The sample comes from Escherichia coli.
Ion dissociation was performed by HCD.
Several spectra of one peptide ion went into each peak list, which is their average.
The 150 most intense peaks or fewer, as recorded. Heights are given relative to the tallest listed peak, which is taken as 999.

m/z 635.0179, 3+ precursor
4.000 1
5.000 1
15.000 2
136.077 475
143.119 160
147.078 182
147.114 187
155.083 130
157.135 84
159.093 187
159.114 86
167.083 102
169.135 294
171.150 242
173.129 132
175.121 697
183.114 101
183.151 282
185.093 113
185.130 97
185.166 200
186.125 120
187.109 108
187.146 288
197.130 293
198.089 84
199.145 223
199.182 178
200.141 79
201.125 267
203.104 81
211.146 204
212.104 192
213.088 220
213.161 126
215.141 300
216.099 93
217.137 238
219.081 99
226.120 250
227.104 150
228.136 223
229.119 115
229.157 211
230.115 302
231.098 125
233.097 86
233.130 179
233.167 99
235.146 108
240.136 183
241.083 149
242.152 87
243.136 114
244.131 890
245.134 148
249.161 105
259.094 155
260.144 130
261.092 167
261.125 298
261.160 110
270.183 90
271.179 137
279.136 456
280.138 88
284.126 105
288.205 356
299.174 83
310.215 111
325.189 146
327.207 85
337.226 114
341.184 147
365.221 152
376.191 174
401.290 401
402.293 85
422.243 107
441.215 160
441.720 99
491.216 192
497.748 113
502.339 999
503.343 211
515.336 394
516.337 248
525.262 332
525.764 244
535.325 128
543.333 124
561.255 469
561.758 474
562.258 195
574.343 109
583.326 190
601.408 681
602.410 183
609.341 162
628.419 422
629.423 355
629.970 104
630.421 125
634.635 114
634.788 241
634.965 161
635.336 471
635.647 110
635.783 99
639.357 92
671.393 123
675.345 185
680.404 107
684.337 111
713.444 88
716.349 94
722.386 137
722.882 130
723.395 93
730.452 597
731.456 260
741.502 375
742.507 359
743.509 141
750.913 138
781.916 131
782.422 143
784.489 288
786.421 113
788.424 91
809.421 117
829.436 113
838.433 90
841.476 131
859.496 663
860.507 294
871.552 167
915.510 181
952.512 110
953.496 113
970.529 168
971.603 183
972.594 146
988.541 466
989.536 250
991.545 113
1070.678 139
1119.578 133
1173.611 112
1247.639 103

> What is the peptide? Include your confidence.
MKIGIIGAMEEEVTLLR, very strong

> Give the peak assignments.
502.339 (y4); 175.121 (y1); 601.408 (y5); 859.496 (y7); 730.452 (y6); 988.541 (y8); 401.290 (y3); 515.336 (a5); 288.205 (y2); 860.507 (y7 isotope); 731.456 (y6 isotope); 989.536 (y8 isotope); 516.337 (a5 isotope); 503.343 (y4 isotope); 602.410 (y5 isotope); 970.529 (y8-H2O); 271.179 (y2-NH3); 1119.578 (y9); 260.144 (b2); 543.333 (b5); 1173.611 (b11); 1247.639 (y11); 713.444 (b7); 242.152 (IGA internal); 402.293 (y3 isotope)

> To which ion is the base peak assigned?
You are looking at y4 at m/z 502.339, which corresponds to the last 4 residues (TLLR), charge 1+.